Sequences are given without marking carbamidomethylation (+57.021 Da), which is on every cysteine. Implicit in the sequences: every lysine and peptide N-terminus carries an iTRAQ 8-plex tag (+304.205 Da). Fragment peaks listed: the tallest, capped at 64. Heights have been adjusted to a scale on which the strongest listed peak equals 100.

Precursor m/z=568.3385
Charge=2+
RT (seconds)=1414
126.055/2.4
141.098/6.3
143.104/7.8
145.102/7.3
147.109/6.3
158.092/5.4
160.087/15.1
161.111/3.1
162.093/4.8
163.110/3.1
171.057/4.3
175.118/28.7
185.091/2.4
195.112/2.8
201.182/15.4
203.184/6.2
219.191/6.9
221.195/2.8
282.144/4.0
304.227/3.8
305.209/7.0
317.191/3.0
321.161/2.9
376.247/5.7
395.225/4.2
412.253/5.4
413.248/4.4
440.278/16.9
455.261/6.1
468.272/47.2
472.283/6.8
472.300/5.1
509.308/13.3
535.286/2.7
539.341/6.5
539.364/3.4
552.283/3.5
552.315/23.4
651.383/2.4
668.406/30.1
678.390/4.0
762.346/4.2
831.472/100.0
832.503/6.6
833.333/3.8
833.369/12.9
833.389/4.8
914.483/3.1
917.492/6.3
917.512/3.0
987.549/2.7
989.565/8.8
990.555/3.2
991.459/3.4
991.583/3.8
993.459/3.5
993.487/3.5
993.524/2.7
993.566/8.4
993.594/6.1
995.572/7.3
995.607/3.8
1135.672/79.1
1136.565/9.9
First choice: YVPPSLR, fair, 75%; or YVPPSIR, speculative, 5%
Measured neutral mass: 1134.662 Da
Annotation, taking the likeliest candidate: y1 +R (175.12), y4 +PSL (472.28), y6 +VP (668.41), b1 +Y (468.27), y1-NH3 (158.09), y4-NH3 (455.26), y5-NH3 (552.32), y6-NH3 (651.38), a1 (440.28), a2 (539.34), prec (1135.67), PPS internal (282.14)

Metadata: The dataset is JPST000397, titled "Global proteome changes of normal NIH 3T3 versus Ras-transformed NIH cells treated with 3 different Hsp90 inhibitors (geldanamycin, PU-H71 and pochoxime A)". Organism of origin: Mus musculus. Protein digestion was performed with trypsin. Run on TripleTOF 5600.